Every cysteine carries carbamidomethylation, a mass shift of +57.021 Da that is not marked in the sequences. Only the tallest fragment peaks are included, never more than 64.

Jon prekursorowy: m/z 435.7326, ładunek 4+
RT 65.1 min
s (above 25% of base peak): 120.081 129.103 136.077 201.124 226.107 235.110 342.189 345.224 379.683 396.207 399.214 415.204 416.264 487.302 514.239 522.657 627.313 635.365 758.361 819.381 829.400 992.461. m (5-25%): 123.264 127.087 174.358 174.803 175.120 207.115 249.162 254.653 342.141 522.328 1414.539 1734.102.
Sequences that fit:
* GRQPPVLYAMLDHSR (near certain)
PTMs: none; Molecular formula: C76H122N24O21S; Theoretical neutral mass: 1738.8937 Da; Explained intensity: 44%; Cleavages seen: 9 of 14; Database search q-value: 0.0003; Protein: Myelin protein P0 (MPZ, A0A6J0U461); Measured neutral mass: 1738.901 Da
Marked peaks: 136.077 Imm-Y, 175.120 y1, 207.115 internal-YA-CO, 235.110 internal-YA, 342.189 b3, 379.683 y6 2+, 399.214 y3, 415.204 y7 2+, 514.239 y4, 627.313 y5, 635.365 b6, 758.361 y6, 829.400 y7, 992.461 y8

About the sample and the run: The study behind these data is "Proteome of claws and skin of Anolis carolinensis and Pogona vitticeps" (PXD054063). Species in the dataset: Anolis carolinensis and Pogona vitticeps. Recorded for this sample: material: back skin. Digested with trypsin. Fragment spectra were generated by HCD and measured on Orbitrap Exploris 480.